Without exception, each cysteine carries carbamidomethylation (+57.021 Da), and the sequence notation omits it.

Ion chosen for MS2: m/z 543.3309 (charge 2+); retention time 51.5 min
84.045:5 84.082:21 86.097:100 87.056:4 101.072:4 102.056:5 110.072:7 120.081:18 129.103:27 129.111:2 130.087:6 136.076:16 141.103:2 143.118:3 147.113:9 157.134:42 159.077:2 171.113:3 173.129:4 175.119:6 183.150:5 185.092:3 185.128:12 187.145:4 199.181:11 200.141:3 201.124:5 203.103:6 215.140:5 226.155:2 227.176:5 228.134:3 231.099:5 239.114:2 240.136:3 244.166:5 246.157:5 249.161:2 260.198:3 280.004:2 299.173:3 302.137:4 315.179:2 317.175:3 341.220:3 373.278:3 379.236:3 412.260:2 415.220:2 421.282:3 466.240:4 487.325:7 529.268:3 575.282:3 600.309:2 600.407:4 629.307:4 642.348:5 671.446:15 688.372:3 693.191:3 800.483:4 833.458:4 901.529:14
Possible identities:
1. AITEAINLIK	99%
Formula: C49H88N12O15
Bonds covered: 8 of 9
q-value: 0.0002
Protein match: Alanine--tRNA ligase (ALA1, Q5A8K2)
Observed mass: 1084.647 Da
Fragment assignments: 84.045 -> imm. E-18, 84.082 -> imm. K-17, 86.097 -> imm. L/I, 87.056 -> imm. N, 102.056 -> imm. E, 129.103 -> y1-18, 130.087 -> y1-17, 147.113 -> y1, 157.134 -> a2, 185.128 -> b2, 187.145 -> IT-28 internal, 199.181 -> LI-28 internal, 200.141 -> IN-28 internal, 203.103 -> TE-28 internal, 215.140 -> IT internal, 227.176 -> LI internal, 228.134 -> IN internal, 231.099 -> TE internal, 260.198 -> y2, 299.173 -> AIN internal, 302.137 -> TEA internal, 341.220 -> INL internal, 373.278 -> y3, 415.220 -> b4, 487.325 -> y4, 600.407 -> y5, 671.446 -> y6, 800.483 -> y7, 901.529 -> y8

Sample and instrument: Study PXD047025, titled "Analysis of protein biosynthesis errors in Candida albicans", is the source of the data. Material from Candida albicans was analysed. Experimental condition: strain: T0; genotype: wild type; material: cells; medium: YPD; time: exponential phase (OD 1.0-1.5). Protein digestion was performed with trypsin. Recorded on Q Exactive.